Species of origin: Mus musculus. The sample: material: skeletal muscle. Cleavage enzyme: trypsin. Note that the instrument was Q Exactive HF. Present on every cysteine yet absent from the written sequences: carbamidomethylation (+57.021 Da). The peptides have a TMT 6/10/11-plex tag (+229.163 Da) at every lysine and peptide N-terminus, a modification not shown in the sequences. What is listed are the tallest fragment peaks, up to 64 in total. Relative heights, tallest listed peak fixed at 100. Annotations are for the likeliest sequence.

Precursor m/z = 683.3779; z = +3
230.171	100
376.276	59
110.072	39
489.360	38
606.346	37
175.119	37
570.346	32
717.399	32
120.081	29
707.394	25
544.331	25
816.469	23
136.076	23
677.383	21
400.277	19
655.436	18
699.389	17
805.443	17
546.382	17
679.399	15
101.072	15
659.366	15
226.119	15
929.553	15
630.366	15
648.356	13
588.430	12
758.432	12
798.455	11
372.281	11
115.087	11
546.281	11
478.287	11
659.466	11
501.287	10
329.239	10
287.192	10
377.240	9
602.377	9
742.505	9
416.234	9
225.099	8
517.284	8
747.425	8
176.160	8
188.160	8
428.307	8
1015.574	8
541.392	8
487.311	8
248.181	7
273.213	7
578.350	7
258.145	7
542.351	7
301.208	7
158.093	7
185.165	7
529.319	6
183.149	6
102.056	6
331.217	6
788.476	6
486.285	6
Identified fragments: 230.171 (whole tag); 110.072 (imm(H)); 606.346 (b3); 175.119 (y1); 120.081 (imm(F)); 677.383 (b4); 805.443 (b5); 101.072 (imm(Q)); 659.366 (y5); 758.432 (y6); 546.281 (y4); 478.287 (b2); 377.240 (b1); 1015.574 (y9); 578.350 (a3); 258.145 (internal-SGL); 158.093 (y1-NH3)
Possible sequences:
1. FTQAQLDSGLVLFSHR, 99%
PTMs: only the fixed ones | Calculated monoisotopic mass: 2047.1054 Da | Precursor mass error: +3.2 ppm | Intensity explained: 37% | Backbone bonds with an ion: 10 of 15 | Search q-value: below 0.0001 | Source protein: Chondroitin sulfate proteoglycan 4 (Cspg4, Q8VHY0) | Taxon: Mus musculus | Observed mass: 2047.112 Da